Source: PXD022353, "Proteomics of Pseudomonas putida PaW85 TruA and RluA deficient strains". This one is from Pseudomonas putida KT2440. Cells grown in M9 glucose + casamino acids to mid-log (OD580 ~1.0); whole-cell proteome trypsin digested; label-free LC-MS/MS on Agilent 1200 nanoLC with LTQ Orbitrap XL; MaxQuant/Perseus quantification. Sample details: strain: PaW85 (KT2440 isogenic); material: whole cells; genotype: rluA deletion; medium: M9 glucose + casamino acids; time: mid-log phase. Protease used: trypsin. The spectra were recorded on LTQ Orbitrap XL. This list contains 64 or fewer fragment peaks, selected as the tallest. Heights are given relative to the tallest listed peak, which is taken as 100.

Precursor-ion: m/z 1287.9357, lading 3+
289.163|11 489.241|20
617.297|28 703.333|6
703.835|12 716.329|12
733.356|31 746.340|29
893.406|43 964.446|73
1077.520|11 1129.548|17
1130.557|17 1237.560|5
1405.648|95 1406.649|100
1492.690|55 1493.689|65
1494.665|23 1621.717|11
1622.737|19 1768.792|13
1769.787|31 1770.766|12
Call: QIAEQYPHLANGIEVTDDVFESPAC[Carbamidomethyl]IAFEQAENR [0.90]
Modifications: carbamidomethylation on C25; Formula: C168H253N45O58S; Calculated mass: 3860.7952 Da; Precursor mass error: -2.6 ppm; Precursor neutral mass: 3860.785 Da
Interpreted peaks:
289.163 → y2
489.241 → y4
617.297 → y5
746.340 → y6
893.406 → y7
964.446 → y8
1077.520 → y9
1237.560 → y10
1405.648 → y12
703.333 → y12^2
1492.690 → y13
1621.717 → y14
1768.792 → y15
733.356 → b6
716.329 → b6-NH3
1406.649 → y12 M+1
1493.689 → y13 M+1